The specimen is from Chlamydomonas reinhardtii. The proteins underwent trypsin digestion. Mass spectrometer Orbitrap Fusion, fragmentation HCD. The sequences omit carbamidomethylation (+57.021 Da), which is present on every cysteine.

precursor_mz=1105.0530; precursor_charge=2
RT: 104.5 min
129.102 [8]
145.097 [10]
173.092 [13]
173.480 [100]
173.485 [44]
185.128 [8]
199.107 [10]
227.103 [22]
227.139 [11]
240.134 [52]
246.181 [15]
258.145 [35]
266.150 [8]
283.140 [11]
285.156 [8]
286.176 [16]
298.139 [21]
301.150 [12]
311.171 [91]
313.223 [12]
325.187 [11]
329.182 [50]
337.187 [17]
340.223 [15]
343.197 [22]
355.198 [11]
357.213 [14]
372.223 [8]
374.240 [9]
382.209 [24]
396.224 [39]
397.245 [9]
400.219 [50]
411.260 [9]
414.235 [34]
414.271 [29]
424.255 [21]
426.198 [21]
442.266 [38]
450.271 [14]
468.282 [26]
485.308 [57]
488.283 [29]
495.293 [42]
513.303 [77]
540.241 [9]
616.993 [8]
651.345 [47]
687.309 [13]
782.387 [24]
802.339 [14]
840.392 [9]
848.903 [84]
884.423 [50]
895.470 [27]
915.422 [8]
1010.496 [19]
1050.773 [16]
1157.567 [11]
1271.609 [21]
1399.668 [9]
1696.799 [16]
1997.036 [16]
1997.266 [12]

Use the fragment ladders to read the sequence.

Neutral precursor mass: 2208.091 Da, from m/z 1105.0530 at charge 2+.

y ladder as read from the C-terminus, with water plus a proton (19.018) as the base:
y2 246.181: +227.163 = possibly K + V
y3 374.240: +128.059 = Q
y4 488.283: +114.043 = N
y5 651.345: +163.062 = Y
y6 782.387: +131.042 = M
y7 895.470: +113.083 = L/I
y8 1010.496: +115.026 = D
y9 1157.567: +147.071 = F
y10 1271.609: +114.042 = N
y11 1399.668: +128.059 = Q
y ion 1696.799: +297.131 = an unread stretch
What is left from the last y ion to MH+: 512.30 = an unread stretch

b series (read from the N-terminus; start 1.007, a proton):
b ion 258.145: +257.138 = possibly E + K, or R + T
b ion 329.182: +71.037 = A
b ion 442.266: +113.084 = L/I
b ion 513.303: +71.037 = A

Reading, N- to C-terminus: <257.138>ALA<297.131>QNFDLMYNQ<227.163> (unresolved stretches are given as masses). I and L are not distinguished.

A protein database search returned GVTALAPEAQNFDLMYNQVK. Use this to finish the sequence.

Gap 257.138 -> GVT (257.138)
Gap 297.131 -> PEA (297.132)
Gap 227.163 -> VK (227.163)
Whole peptide: calculated 2208.089 Da, measured 2208.091.

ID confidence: 99%
Peak assignments: 129.102 (a2), 145.097 (int(TA-CO)), 173.092 (int(TA)), 185.128 (int(AL)), 199.107 (int(PE-CO)), 227.103 (int(PE)), 240.134 (b3-H2O), 246.181 (y2), 258.145 (b3), 286.176 (int(TAL)), 298.139 (int(APE)), 311.171 (b4-H2O), 329.182 (b4), 357.213 (y3-NH3), 374.240 (y3), 414.271 (a5), 424.255 (b5-H2O), 426.198 (int(PEAQ)), 442.266 (b5), 485.308 (a6), 488.283 (y4), 495.293 (b6-H2O), 513.303 (b6), 540.241 (int(PEAQN)), 651.345 (y5), 687.309 (int(PEAQNF)), 782.387 (y6), 840.392 (y14-NH3^2+), 848.903 (y14^2+), 884.423 (y15^2+), 895.470 (y7), 1010.496 (y8), 1157.567 (y9), 1271.609 (y10), 1399.668 (y11), 1696.799 (y14)